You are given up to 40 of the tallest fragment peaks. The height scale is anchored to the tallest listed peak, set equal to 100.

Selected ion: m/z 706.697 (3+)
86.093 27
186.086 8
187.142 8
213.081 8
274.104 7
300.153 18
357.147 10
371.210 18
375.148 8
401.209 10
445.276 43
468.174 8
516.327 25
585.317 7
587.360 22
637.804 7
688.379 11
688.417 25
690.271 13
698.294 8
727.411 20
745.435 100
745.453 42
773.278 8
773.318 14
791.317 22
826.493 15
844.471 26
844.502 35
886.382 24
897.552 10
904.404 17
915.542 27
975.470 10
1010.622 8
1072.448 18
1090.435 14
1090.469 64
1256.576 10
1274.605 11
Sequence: SGETEDATIADLAVGTAAGQIK
Reliability: 90%
Molecular formula: C88H148N24O36; Calculated mass: 2117.0488 Da; Backbone bonds with an ion: 11 of 21; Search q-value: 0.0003; Organism: Escherichia coli
Fragment matches: b3 (274.10), b4-H2O (357.15), int DATI (401.21), y5 (516.33), y6 (587.36), y7 (688.42), b7 (690.27), y8-H2O (727.41), y8 (745.44), b8 (791.32), y9-H2O (826.49), y9 (844.50), b9-H2O (886.38), b9 (904.40), y10 (915.54), y11-H2O (1010.62), b11-H2O (1072.45), b11 (1090.47), b13-H2O (1256.58), b13 (1274.61)

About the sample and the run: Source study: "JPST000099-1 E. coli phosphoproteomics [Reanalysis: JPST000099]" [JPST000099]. Sample species: Escherichia coli. Peptides were generated by digestion with trypsin. Mass spectrometer used: TripleTOF 5600.